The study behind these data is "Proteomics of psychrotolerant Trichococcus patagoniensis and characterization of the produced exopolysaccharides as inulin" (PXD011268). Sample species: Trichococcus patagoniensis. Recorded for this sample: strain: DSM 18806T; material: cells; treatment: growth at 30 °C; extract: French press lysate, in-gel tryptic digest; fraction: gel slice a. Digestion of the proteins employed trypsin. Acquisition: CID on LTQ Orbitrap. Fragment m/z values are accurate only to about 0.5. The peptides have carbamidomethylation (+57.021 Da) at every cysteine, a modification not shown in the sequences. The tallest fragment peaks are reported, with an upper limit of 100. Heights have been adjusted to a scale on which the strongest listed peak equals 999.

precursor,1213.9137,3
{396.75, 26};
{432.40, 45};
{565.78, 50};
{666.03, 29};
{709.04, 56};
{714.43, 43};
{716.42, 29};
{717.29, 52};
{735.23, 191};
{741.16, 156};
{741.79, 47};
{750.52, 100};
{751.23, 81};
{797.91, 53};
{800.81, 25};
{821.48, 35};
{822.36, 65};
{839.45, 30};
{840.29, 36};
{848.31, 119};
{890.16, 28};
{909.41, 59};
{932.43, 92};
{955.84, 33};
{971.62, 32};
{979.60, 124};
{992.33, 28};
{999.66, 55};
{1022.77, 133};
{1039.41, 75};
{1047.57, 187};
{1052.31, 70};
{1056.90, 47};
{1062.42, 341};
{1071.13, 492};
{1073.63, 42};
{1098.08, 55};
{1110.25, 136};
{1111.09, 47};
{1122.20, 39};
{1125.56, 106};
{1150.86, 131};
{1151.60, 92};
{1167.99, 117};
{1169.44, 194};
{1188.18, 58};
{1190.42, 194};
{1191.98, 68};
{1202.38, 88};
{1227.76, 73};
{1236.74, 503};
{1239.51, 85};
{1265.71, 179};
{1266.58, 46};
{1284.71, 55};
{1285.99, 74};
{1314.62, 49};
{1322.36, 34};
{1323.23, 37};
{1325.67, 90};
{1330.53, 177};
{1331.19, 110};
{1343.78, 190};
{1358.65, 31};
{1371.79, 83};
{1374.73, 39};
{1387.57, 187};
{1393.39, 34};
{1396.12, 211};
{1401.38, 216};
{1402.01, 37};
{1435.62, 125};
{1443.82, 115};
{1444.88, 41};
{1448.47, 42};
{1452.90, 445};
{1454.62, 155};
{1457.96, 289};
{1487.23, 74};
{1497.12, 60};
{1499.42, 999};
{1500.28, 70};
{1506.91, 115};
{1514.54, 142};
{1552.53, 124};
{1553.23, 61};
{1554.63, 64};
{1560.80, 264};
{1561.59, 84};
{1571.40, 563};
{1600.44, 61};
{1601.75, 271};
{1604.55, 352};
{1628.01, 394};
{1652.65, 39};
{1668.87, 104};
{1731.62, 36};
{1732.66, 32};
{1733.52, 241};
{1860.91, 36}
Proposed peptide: AGSGLLLNLDDVPQRETEMTPYEMMLSESQER [near certain]
Modifications: none
Chemical formula: C152H247N41O56S3
Calculated monoisotopic mass: 3638.6902 Da
Precursor mass error: +8.0 ppm
Share of listed intensity explained: 59%
Bonds covered: 22 of 31
Taxon: Trichococcus patagoniensis
Order not fixed by the main ion series: G2-L5, Q14-T17, P21-Y22, S27-S29
Peak labels:
mz,ion
1499.42,y12+
1571.40,y26++
1236.74,y20++
1071.13,b20++
1452.90,b26++
1628.01,y27++
1604.55,b29++
1062.42,b20-H2O++ or b20-NH3++
1457.96,y24++
1733.52,b31++
1401.38,y23++
1190.42,y31+++
735.23,y6+
1343.78,y22++
1387.57,b25-H2O++
1265.71,b23++ or b13+
1514.54,y25++
1110.25,y9+
979.60,y8+
848.31,y7+
1331.19,b24++
1668.87,b30++
750.52,y12++
1151.60,b12-NH3+
1239.51,y10+
1285.99,y21++
1500.28,y12+ isotope
822.36,b9-NH3+
1188.18,y19++
717.29,y6-H2O+
1111.09,y9+ isotope
1731.62,y14+
1860.91,y15+
821.48,b9-H2O+
1732.66,y14+ isotope
839.45,b9+
800.81,y13++